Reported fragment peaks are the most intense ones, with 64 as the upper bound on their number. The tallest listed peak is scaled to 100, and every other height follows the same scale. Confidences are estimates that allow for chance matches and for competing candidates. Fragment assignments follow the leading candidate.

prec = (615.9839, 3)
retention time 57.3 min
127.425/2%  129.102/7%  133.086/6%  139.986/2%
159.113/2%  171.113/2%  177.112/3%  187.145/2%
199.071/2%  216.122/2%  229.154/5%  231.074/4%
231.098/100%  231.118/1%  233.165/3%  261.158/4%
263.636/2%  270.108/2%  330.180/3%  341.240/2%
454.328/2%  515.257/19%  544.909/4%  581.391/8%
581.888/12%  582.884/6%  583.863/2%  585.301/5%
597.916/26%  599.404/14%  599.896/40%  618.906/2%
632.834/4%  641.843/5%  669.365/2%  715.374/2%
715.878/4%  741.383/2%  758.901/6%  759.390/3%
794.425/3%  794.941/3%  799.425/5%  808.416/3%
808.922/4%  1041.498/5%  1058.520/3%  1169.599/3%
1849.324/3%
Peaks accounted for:
231.098,y2
233.165,int LF-28
261.158,int LF
515.257,b4
585.301,b10^2+
632.834,b11-18^2+
641.843,b11^2+
715.374,b12^2+
758.901,b13^2+
799.425,b14-18^2+
808.416,b14^2+
808.922,b14^2+ iso1
1041.498,b9
1169.599,b10
Candidate sequences:
  DRKDPQETAKLFSVPD (fairly confident)
Modifications: none
Molecular formula: C80H128N22O28
Theoretical neutral mass: 1844.9268 Da
Error: +1.6 ppm
Share of listed intensity explained: 47%
Backbone bonds with an ion: 7 of 15
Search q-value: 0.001
From protein: Major vault protein (MVP, Q14764)
Protein positions: 551-566
Taxon: Homo sapiens
Residues whose order the peaks leave open: D1-D4, P5-A9, P15-D16

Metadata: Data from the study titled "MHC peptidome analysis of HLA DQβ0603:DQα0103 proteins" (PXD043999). Species of origin: Homo sapiens. HLA class II DQB1*06:03:DQA1*01:03 proteins were purified from two EBV-transformed B cell lines and their bound peptides were identified by LC-MS/MS. The question is which HLA class I derived peptides are presented, in a line strongly reactive to a patient serum versus a weakly reactive one. Sample conditions: material: EBV-transformed B cell line, HLA-DQ peptidome. Note that the peptides were measured with no protease digestion. MS/MS on Q Exactive, fragmentation by HCD.